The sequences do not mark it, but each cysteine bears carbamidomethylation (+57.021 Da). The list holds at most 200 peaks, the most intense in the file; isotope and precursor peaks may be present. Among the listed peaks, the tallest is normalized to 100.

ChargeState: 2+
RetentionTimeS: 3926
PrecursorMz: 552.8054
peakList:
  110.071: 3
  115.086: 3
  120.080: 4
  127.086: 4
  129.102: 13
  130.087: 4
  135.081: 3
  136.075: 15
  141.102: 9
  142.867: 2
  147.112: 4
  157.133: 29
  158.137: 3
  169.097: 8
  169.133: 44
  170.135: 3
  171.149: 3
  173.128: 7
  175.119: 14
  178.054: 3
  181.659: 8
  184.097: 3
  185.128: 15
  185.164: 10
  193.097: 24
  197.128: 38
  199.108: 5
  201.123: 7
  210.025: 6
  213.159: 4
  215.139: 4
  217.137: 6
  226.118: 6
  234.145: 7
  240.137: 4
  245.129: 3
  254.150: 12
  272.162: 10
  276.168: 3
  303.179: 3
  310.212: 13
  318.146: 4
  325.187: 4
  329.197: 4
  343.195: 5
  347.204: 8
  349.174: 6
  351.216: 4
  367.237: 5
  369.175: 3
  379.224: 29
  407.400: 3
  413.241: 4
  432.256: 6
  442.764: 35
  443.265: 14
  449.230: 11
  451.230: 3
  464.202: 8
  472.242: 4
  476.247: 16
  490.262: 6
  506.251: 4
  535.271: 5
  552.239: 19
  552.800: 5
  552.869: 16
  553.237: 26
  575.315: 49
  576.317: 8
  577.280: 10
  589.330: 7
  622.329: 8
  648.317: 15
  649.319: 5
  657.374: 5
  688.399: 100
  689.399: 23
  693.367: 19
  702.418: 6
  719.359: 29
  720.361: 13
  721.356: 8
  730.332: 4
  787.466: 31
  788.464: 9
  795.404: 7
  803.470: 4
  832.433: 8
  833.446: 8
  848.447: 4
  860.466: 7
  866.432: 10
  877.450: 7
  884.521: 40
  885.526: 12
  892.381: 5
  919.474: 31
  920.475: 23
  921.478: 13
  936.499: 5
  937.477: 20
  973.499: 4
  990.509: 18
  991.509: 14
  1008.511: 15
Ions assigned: 175.119 y_1 +R; 276.168 y_2 +T; 347.204 y_3 +A; 476.247 y_4 +E; 575.315 y_5 +V; 688.399 y_6 +I; 787.466 y_7 +V; 884.521 y_8 +P; 442.764 y_8++; 318.146 b_3 +GYP; 329.197 y_3-H2O; 193.097 a_2; 310.212 internal PVI; 413.241 internal IVEA; 136.075 imm Y; 443.265 y_8++ isotope; 576.317 y_5 isotope; 689.399 y_6 isotope; 788.464 y_7 isotope; 885.526 y_8 isotope
Match: GYPVIVEATR
P(correct): 0.99
Next best: nothing close
Mass error: -1.1 ppm | Intensity explained: 35% | Bond coverage: 8 of 9 | Protein match: Steroid 3-ketoacyl-CoA thiolase (fadA5, I6XHI4) | Residues: 2-11 | Organism: Mycobacterium tuberculosis | Measured neutral mass: 1103.596 Da

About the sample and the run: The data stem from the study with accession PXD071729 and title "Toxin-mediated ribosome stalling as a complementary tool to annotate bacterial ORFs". Source species: Mycobacterium tuberculosis H37Rv. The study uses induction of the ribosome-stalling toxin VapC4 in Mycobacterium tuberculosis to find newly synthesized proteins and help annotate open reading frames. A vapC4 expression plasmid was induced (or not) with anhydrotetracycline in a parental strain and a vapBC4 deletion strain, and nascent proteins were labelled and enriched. Digestion: trypsin. These spectra were measured on Orbitrap Eclipse.